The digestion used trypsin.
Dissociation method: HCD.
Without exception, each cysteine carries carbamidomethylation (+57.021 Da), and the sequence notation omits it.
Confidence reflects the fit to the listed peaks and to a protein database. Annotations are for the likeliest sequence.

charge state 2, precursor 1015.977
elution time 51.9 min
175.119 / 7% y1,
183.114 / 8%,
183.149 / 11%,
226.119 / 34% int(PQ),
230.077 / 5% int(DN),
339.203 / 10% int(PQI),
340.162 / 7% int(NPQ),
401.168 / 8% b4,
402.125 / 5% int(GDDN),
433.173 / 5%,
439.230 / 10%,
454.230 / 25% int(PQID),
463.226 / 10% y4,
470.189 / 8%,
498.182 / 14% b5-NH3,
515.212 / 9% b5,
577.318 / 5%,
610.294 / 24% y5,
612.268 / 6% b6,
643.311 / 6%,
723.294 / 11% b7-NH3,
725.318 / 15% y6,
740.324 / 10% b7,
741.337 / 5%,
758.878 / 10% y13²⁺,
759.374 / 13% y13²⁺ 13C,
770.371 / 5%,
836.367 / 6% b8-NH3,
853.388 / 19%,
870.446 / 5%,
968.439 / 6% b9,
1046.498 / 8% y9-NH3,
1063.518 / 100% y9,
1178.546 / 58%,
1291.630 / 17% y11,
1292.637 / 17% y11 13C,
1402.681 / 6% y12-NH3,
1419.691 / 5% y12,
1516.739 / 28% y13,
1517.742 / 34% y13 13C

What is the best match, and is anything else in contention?
IGDDNPQIDPIQDFSSNR, probability 0.99

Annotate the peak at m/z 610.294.
Peak m/z 610.294 -> y5: the last 5 residues (FSSNR), charge 1+.

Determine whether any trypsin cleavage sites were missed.
None present.

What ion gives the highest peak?
m/z 1063.518: y9, the last 9 residues (PIQDFSSNR), charge 1+.